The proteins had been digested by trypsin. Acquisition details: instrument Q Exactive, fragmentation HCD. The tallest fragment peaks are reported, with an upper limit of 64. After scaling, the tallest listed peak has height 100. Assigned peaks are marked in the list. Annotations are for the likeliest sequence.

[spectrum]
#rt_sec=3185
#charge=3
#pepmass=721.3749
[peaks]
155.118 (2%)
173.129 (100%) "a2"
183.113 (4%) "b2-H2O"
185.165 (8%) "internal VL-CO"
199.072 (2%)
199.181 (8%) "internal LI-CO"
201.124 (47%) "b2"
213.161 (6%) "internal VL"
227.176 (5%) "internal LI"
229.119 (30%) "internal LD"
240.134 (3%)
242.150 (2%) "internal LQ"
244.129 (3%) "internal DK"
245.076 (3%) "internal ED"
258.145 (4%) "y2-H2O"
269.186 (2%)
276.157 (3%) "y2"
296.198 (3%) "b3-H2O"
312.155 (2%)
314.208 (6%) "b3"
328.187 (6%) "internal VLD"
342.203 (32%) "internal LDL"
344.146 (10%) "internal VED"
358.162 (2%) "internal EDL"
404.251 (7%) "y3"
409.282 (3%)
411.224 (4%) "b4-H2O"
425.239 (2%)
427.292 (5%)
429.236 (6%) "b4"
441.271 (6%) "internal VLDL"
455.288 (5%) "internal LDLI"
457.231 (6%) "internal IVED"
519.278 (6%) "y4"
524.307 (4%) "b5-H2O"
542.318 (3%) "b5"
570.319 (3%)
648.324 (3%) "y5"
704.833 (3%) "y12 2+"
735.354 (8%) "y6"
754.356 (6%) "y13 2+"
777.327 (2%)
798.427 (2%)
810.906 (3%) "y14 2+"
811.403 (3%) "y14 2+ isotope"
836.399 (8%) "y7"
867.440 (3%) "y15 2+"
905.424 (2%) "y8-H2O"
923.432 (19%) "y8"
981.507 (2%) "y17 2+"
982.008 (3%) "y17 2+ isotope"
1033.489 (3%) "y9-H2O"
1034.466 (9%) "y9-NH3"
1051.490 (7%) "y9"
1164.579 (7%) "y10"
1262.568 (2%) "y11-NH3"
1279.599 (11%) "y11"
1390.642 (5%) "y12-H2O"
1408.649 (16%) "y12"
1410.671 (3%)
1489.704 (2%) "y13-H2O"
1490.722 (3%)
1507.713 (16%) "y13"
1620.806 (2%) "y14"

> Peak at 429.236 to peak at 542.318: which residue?
Measured gap 113.082 versus residue mass 113.084: a match to leucine or isoleucine (L/I).

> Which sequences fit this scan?
#1 TVLDLIVEDLQSTSEDKEK | 99%